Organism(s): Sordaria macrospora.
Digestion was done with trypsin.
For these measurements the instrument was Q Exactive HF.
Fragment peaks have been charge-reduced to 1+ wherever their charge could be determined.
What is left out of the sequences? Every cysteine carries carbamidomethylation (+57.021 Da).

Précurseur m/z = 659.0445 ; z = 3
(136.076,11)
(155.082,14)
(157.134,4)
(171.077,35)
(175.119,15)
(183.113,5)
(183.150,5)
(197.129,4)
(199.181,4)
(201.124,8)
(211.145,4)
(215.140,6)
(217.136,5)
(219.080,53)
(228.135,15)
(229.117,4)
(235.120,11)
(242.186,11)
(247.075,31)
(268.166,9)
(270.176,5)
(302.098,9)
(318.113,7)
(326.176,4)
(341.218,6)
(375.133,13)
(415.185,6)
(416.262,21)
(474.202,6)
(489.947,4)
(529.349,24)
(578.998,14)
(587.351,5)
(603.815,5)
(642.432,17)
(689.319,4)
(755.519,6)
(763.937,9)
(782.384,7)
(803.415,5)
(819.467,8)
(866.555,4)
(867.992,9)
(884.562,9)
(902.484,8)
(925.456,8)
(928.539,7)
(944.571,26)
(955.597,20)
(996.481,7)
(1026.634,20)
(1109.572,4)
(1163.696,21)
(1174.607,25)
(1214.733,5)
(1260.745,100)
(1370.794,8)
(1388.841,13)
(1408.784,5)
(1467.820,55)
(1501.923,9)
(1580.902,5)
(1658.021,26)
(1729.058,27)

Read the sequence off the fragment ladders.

For precursor m/z 659.0445 and charge 3+: neutral mass 1974.112 Da.

Reading the y ions from the C-terminus, with water plus a proton (19.018) as the start:
y1 175.119: +156.101 = R
y 416.262: +241.143 = a mass that would fit L/I + Q
y 529.349: +113.087 = L/I
y 642.432: +113.083 = L/I
y 755.519: +113.087 = L/I
y 884.562: +129.043 = tentatively E
y 955.597: +71.035 = A
y 1026.634: +71.037 = A
y 1163.696: +137.062 = H
y 1260.745: +97.049 = P
y 1388.841: +128.096 = K
y 1501.923: +113.082 = L/I
y 1658.021: +156.098 = a mass that would fit R, or G + V
y 1729.058: +71.037 = A
From: last y ion; to: whole peptide (MH+); difference: 246.06 = a mass that would fit D + M

b ladder, read from the N-terminal end, beginning with a proton (1.007):
b2 247.075: +246.068 = a mass that would fit D + M
b3 318.113: +71.038 = A
b4 375.133: +57.020 = G
b5 474.202: +99.069 = V

Combined: <gap 246.068>AGVLKPHAA<gap 129.043>LLL<gap 241.143>R. These steps give only the mass of each gap. I and L are not distinguished.

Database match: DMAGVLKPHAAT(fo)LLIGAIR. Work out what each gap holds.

Gap 246.068 -> DM (246.067)
Gap 129.043 -> T(fo) (129.043)
Gap 241.143 -> GAI (241.143)
The peptide's calculated mass is 1974.108 Da.

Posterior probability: 90%
Marked peaks:
ion	m/z
y(1)	175.119
a(2)	219.080
int(AGV)	228.135
int(PH)	235.120
int(LK)	242.186
b(2)	247.075
b(3)	318.113
int(AGVL)	341.218
b(4)	375.133
y(4)	416.262
b(5)	474.202
y(5)	529.349
y(6)	642.432
y(7)	755.519
y(8)-H2O	866.555
y(8)	884.562
y(9)	955.597
y(10)	1026.634
y(11)	1163.696
y(12)	1260.745
y(13)	1388.841
y(14)	1501.923
y(16)	1658.021
y(17)	1729.058